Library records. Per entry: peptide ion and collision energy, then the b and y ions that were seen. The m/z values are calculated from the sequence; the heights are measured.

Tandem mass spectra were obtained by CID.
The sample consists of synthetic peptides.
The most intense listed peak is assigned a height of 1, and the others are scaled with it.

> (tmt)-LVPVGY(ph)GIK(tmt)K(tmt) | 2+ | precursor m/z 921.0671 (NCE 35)
(343.254 0.18)(b1) (376.276 0.23)(y1) (442.323 0.26)(b2) (539.375 0.01)(b3) (573.838 0.01)(y5^2)
(602.349 0.05)(y6^2) (638.444 0.06)(b4) (651.883 0.05)(y7^2) (695.465 0.02)(b5) (700.409 0.27)(y8^2)
(733.534 0.14)(y2) (749.944 0.15)(y9^2) (846.618 0.13)(y3) (903.639 1.00)(y4) (938.495 0.01)(b6)
(995.516 0.03)(b7) (1108.600 0.03)(b8) (1146.669 0.01)(y5) (1203.690 0.10)(y6) (1302.759 0.13)(y7)
(1399.811 0.47)(y8) (1465.858 0.05)(b9) (1498.880 0.06)(y9)

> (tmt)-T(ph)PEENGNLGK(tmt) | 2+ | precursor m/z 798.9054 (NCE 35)
(359.226 0.02)(y5^2) (376.276 0.09)(y1) (411.184 0.39)(b1) (433.297 0.05)(y2) (546.381 0.04)(y3)
(593.817 0.03)(y9^2) (637.280 0.07)(b3) (660.424 0.03)(y4) (717.446 0.84)(y5) (766.322 1.00)(b4)
(831.489 0.07)(y6) (880.365 0.04)(b5) (960.531 0.07)(y7) (1051.429 0.02)(b7) (1164.514 0.02)(b8)
(1186.627 0.78)(y9) (1221.535 0.02)(b9)

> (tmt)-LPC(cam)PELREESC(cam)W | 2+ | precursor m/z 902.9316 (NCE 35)
(343.254 0.29)(b1) (365.128 0.01)(y2) (440.307 0.01)(b2) (548.313 0.03)(b7^2) (600.338 0.08)(b3)
(603.266 0.02)(y9^2) (612.834 0.03)(b8^2) (677.355 0.13)(b9^2) (683.282 0.02)(y10^2) (697.390 0.02)(b4)
(710.245 0.01)(y5) (720.871 0.04)(b10^2) (731.808 0.15)(y11^2) (800.887 0.10)(b11^2) (826.433 0.24)(b5)
(866.346 0.07)(y6) (939.517 0.04)(b6) (979.430 0.33)(y7) (1095.618 0.02)(b7) (1108.473 0.01)(y8)
(1205.526 0.22)(y9) (1353.703 0.01)(b9) (1365.556 0.03)(y10) (1462.609 1.00)(y11)

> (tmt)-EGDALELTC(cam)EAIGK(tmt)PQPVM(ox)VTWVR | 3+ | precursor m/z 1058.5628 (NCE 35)
(531.261 0.31)(b3) (821.969 0.12)(y12^2) (844.425 0.12)(b6) (914.029 0.06)(y14^2) (957.509 0.12)(b7)
(973.519 1.00)(b14^2) (1086.075 0.12)(b16^2) (1165.632 0.19)(y18^2) (1184.135 0.06)(b18^2) (1228.651 0.19)(y10)
(1230.153 0.19)(y19^2) (1322.214 0.31)(y21^2) (1347.630 0.06)(b10) (1418.667 0.06)(b11) (1500.285 0.12)(b23^2)
(1531.751 0.06)(b12)

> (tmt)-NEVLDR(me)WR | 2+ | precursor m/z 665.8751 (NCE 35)
(344.213 0.07)(b1) (361.198 0.06)(y2) (429.751 0.02)(y6^2) (473.256 0.16)(b2) (485.780 0.05)(b6^2)
(531.315 0.50)(y3) (572.324 0.08)(b3) (578.819 0.29)(b7^2) (646.342 0.01)(y4) (685.408 0.06)(b4)
(759.426 0.01)(y5) (800.435 1.00)(b5) (858.494 0.04)(y6) (970.552 0.05)(b6) (1156.631 0.07)(b7)

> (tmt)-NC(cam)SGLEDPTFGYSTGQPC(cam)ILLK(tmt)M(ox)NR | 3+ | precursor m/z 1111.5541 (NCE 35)
(648.297 0.03)(b4) (695.399 0.06)(y9^2) (761.381 0.06)(b5) (787.939 0.03)(y11^2) (793.455 0.03)(y4)
(838.463 0.03)(y12^2) (881.979 0.06)(y13^2) (890.424 0.14)(b6) (906.539 0.03)(y5) (963.511 0.03)(y14^2)
(992.021 0.03)(y15^2) (1005.451 1.00)(b7) (1019.623 0.06)(y6) (1102.504 0.03)(b8) (1132.707 0.63)(y7)
(1164.606 1.00)(y18^2) (1203.551 0.06)(b9) (1222.119 0.06)(y19^2) (1350.620 0.09)(b10) (1371.693 0.03)(y22^2)
(1389.791 0.17)(y9) (1407.641 0.03)(b11) (1449.233 0.06)(b22^2) (1570.704 0.06)(b12) (1574.871 0.03)(y11)
(1579.772 0.03)(b24^2) (1943.864 0.06)(b16)

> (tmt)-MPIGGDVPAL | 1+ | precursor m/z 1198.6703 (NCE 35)
(361.211 0.03)(b1) (571.348 0.05)(b3) (628.330 0.03)(y7) (685.390 0.02)(b5) (800.417 1.00)(b6)
(838.467 0.12)(y9) (899.486 0.68)(b7) (996.539 0.02)(b8) (1067.576 0.12)(b9)